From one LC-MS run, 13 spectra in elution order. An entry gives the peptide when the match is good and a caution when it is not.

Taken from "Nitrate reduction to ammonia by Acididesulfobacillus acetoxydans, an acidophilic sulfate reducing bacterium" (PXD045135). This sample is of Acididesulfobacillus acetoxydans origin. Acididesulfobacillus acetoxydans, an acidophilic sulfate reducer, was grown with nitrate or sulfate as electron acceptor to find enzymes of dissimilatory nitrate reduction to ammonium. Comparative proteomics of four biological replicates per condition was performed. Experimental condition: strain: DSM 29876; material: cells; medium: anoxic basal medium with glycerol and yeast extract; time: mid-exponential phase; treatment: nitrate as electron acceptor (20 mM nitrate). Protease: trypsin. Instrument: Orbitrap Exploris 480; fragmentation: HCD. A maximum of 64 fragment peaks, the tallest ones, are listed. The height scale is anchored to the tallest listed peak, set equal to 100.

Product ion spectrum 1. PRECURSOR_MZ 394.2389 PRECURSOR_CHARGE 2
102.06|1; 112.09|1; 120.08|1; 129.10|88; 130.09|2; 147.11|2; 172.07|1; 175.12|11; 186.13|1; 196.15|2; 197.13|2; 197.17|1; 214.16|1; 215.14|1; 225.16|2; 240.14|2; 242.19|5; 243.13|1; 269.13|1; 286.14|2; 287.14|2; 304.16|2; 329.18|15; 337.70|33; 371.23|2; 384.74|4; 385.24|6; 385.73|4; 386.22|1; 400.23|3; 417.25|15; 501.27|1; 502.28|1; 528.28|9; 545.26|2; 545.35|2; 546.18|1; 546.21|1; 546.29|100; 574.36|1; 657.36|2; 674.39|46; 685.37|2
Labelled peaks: -
Best match: none found

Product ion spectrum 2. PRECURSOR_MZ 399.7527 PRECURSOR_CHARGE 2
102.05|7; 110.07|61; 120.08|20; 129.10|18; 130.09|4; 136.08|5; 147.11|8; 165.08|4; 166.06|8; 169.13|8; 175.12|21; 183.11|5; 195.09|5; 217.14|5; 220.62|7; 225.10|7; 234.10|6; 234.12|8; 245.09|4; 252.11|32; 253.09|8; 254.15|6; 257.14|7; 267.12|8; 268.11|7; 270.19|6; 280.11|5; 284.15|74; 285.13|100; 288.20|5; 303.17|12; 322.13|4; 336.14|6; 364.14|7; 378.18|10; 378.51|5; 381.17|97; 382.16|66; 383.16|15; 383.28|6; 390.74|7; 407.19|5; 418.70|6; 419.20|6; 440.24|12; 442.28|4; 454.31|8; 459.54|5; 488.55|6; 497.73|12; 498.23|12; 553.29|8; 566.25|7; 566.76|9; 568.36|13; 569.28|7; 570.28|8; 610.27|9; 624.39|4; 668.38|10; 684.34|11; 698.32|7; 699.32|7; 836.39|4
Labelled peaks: -
Best match: not identified

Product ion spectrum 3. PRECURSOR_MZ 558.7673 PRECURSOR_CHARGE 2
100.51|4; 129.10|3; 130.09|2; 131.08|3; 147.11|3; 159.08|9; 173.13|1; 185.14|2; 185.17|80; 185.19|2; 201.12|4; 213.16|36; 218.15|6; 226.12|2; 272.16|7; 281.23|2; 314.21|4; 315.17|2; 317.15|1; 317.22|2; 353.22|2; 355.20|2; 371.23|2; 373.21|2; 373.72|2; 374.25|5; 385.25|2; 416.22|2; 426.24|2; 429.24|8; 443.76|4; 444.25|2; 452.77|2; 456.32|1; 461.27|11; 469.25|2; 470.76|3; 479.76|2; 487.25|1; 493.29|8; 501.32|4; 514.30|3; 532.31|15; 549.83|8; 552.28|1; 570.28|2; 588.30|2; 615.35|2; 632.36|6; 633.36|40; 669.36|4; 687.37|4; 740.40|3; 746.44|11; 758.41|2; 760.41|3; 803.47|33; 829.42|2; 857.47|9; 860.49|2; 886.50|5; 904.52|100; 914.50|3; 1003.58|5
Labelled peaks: -
Best match: not identified
A peptide near this m/z would explain some peaks: LVTGLTASGVAK (2+), giving 147.11 -> y(1), 213.16 -> b(2), 218.15 -> y(2), 314.21 -> b(3), 461.27 -> y(5), 532.31 -> y(6), 633.36 -> y(7), 746.44 -> y(8), 803.47 -> y(9), 904.52 -> y(10), 1003.58 -> y(11)

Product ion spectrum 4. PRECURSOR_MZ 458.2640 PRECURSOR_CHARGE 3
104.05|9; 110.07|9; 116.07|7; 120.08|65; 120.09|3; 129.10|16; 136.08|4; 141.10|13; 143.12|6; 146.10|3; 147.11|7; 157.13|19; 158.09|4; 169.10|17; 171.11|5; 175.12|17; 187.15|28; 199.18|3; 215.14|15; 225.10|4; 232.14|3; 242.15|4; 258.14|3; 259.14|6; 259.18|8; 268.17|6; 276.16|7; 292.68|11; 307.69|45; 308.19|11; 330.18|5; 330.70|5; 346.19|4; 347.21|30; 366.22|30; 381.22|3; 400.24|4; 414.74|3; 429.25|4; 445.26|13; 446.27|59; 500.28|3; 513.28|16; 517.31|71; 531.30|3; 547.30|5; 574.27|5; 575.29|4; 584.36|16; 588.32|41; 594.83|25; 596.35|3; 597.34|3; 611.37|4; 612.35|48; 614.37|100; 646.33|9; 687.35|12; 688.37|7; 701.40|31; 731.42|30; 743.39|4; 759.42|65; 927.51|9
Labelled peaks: -
Best match: not identified

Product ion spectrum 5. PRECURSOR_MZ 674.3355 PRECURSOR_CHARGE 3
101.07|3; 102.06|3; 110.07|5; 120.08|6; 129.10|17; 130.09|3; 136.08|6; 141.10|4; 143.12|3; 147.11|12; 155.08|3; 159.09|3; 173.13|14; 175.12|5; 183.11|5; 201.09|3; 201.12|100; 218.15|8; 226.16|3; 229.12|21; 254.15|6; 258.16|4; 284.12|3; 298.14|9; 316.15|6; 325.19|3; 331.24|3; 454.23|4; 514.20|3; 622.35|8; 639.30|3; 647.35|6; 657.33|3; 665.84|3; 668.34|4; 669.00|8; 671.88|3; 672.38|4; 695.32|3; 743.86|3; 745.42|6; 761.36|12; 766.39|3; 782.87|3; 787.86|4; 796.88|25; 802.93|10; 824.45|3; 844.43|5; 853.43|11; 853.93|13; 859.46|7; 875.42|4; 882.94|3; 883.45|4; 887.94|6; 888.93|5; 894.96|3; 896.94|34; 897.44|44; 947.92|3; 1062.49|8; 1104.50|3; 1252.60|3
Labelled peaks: -
Best match: not identified

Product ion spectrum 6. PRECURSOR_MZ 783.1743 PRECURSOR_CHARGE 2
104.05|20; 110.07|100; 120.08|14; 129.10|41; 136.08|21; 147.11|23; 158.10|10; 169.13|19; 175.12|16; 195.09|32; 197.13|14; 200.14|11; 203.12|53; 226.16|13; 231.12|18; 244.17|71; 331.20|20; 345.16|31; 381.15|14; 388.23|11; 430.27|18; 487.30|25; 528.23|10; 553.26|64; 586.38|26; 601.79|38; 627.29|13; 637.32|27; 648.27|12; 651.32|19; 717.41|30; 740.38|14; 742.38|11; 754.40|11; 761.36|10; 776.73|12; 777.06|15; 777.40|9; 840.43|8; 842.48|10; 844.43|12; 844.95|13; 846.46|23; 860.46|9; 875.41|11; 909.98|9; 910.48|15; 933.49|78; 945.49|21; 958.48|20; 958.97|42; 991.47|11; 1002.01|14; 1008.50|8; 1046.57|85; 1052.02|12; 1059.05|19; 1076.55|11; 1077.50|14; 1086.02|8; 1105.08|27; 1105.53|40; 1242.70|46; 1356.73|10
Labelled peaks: -
Best match: not identified
A peptide near this m/z would explain some peaks: HGADFVLVAPNRIDYMDVSPK (3+), giving 147.11 -> y(1), 195.09 -> b(2), 244.17 -> y(2), 331.20 -> y(3), 381.15 -> b(4), 430.27 -> y(4), 627.29 -> b(6), 910.48 -> b(9)

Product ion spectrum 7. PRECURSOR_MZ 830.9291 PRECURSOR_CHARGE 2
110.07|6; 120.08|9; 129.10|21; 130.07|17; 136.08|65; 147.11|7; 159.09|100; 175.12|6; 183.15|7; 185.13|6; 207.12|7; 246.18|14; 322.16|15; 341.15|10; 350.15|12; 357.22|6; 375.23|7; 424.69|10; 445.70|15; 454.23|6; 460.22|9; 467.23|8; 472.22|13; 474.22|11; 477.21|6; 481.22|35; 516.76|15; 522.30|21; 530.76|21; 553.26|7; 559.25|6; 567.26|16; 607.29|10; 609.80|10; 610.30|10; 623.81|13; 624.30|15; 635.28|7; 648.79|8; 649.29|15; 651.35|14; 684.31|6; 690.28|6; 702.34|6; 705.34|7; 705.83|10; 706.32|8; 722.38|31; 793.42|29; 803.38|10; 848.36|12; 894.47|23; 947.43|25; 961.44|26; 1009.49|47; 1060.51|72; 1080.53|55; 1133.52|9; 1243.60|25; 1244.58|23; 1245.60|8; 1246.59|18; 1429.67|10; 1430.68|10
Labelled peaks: -
Best match: no confident match
A peptide near this m/z would explain some peaks: IPENPHDSAVWYADTAAEFEVK (3+), giving 147.11 -> y(1), 246.18 -> y(2), 454.23 -> b(4), 722.38 -> y(6), 1009.49 -> y(9), 1060.51 -> b(10), 1080.53 -> y(10), 1246.59 -> b(11), 1429.67 -> y(12)

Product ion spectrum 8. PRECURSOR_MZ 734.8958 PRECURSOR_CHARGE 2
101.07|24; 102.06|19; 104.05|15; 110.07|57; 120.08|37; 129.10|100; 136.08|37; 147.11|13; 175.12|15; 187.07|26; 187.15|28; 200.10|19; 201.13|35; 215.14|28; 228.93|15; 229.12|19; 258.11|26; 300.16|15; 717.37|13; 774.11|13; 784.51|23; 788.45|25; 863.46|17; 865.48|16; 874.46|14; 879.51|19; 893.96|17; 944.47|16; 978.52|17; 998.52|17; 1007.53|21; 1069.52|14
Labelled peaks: -
Best match: unknown

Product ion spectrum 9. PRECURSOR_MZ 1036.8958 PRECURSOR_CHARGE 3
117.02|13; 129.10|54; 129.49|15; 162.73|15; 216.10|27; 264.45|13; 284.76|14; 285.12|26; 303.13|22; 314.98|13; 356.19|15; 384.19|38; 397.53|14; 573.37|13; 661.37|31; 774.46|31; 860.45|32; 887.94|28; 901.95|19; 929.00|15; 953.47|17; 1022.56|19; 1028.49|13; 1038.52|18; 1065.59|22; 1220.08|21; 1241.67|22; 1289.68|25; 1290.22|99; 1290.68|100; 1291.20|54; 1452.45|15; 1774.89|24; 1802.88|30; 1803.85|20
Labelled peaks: -
Best match: none found

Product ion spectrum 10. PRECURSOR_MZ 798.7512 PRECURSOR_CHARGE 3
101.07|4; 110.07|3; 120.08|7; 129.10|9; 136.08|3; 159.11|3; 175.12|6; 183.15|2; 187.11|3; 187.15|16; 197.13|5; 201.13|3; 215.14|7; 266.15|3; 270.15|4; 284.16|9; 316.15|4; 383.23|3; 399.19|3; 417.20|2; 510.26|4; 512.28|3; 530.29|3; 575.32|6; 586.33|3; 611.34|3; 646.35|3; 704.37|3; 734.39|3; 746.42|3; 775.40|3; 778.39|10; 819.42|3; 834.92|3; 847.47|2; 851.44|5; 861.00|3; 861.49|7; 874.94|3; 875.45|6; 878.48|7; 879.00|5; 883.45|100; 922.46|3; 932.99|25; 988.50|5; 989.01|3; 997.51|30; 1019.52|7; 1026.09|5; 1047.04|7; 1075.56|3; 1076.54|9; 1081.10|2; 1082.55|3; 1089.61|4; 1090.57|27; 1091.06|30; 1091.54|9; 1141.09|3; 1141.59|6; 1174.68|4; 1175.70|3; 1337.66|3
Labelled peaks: -
Best match: not identified

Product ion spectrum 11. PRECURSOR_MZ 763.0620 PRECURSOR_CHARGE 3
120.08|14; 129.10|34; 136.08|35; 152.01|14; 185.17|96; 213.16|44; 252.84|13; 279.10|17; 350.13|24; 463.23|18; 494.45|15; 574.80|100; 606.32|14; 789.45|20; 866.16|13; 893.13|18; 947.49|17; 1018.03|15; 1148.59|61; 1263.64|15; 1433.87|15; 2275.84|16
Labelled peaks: -
Best match: no confident match

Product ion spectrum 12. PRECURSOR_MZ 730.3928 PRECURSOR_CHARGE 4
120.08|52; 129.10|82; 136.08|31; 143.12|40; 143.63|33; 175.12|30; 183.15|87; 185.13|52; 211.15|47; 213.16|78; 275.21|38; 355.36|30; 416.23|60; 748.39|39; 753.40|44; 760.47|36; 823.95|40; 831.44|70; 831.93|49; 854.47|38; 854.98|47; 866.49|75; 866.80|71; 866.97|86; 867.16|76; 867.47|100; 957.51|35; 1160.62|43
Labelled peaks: -
Best match: unidentified

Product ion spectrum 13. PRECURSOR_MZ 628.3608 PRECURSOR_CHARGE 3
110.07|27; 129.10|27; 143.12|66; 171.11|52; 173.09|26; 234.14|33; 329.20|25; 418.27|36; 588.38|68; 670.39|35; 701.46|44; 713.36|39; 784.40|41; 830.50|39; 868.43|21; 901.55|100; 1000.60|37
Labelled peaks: 129.10 -> y(1)-18, 143.12 -> a(2), 171.11 -> b(2), 234.14 -> y(2), 418.27 -> y(4), 588.38 -> y(5), 701.46 -> y(6), 713.36 -> b(7), 784.40 -> b(8), 830.50 -> y(7), 901.55 -> y(8), 1000.60 -> y(9)
Best match: GIEQAVDAVVAELK(+42.01)AISK (prob. 99%)
Modifications: acetylation on K14 | Molecular formula: C83H143N21O28 | Error: +10.3 ppm | Source protein: Chaperonin GroEL (groEL, A0A8S0XW11) | Position in protein: 118-135 | Taxon: Acididesulfobacillus acetoxydans | Residues the ladder does not order: G1-I2, E3-D7, A15-I16, S17-K18